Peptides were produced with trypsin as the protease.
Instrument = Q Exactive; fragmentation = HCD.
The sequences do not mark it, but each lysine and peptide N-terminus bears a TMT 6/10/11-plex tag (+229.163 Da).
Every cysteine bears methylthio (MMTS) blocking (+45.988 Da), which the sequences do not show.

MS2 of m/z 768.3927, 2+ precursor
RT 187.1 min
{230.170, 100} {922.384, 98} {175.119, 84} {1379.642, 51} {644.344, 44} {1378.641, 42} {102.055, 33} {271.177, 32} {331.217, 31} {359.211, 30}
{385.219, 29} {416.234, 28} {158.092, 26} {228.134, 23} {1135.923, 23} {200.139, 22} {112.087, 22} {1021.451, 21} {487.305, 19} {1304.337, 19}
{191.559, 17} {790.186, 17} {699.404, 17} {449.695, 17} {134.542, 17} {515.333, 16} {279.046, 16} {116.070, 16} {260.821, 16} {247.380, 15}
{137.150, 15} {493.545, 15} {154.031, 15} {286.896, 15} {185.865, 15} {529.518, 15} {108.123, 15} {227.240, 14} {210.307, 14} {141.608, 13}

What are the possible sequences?
1. EGVECEVINLR, probability 0.99

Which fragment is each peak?
cleaved tag = 230.170, b6 = 922.384, y1 = 175.119, b4 = 644.344, E immonium = 102.055, y2-NH3 = 271.177, a1 = 331.217, b1 = 359.211, y3-NH3 = 385.219, b2 = 416.234, y1-NH3 = 158.092, internal IN = 228.134, internal IN-CO = 200.139, R-NH3 immonium = 112.087, b7 = 1021.451, a3 = 487.305, y4 = 515.333, internal EC = 279.046